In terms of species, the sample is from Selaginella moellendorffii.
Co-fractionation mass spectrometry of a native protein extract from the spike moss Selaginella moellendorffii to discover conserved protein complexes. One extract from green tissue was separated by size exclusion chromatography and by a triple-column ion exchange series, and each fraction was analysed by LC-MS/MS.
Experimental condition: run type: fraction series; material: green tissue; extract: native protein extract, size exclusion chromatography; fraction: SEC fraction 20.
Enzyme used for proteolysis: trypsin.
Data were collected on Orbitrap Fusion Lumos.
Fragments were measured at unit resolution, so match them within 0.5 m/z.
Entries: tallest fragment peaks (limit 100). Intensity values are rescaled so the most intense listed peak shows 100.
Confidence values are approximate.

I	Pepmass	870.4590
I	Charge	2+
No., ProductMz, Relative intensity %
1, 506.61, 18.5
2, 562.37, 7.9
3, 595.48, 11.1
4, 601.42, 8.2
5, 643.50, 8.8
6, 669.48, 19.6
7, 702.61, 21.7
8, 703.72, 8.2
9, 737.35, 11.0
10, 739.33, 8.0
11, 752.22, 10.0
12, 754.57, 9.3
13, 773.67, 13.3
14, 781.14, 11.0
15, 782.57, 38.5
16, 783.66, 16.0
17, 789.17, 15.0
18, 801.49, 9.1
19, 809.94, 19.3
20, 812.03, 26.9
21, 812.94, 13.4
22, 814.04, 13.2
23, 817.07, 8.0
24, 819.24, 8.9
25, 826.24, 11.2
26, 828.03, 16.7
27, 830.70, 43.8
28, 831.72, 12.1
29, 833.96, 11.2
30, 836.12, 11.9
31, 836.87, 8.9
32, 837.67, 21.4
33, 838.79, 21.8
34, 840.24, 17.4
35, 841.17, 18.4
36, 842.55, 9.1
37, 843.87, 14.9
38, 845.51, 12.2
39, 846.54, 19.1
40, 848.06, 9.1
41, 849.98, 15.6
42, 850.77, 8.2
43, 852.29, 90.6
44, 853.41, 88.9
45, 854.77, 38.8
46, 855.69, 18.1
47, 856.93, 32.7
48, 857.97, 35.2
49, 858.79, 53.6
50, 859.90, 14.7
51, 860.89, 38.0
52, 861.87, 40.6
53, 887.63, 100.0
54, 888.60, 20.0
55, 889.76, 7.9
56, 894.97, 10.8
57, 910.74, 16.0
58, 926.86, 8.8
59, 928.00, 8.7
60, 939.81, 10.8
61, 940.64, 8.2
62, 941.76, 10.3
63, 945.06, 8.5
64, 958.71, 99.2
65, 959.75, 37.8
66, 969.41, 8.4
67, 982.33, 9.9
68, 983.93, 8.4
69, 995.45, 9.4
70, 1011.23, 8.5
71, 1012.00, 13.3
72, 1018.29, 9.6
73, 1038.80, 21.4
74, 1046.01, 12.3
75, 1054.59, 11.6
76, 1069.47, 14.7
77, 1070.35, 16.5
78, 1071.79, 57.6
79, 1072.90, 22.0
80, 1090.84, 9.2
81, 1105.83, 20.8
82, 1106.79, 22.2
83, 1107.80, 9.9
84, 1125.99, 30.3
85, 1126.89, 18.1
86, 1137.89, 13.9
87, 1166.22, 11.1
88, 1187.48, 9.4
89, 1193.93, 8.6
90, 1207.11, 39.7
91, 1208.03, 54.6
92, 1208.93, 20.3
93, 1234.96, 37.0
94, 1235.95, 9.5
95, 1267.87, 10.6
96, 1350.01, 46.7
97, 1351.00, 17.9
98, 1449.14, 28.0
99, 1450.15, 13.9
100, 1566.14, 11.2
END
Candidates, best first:
- YKVDYIAGGATQNAIR, 0.99
PTMs: none; Elemental formula: C77H122N22O24; Theoretical neutral mass: 1738.9002 Da; Bond coverage: 11 of 15; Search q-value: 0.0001; Precursor neutral mass: 1738.903 Da; Stretches of unproven order: K2-V3, N13-R16
Peak assignments: y5 at 601.42; b5 at 669.48; y6 at 702.61; y6 M+1 at 703.72; a6 at 754.57; y7 at 773.67; b6 at 782.57; b6 M+1 at 783.66; y15++ at 789.17; y8 at 830.70; y8 M+1 at 831.72; precursor-H2O++ at 861.87; y9 at 887.63; y9 M+1 at 888.60; b8 at 910.74; y10 at 958.71; y10 M+1 at 959.75; b10 at 1038.80; y11 at 1071.79; y11 M+1 at 1072.90; y12 at 1234.96; y12 M+1 at 1235.95; b12 at 1267.87; y13 at 1350.01; y13 M+1 at 1351.00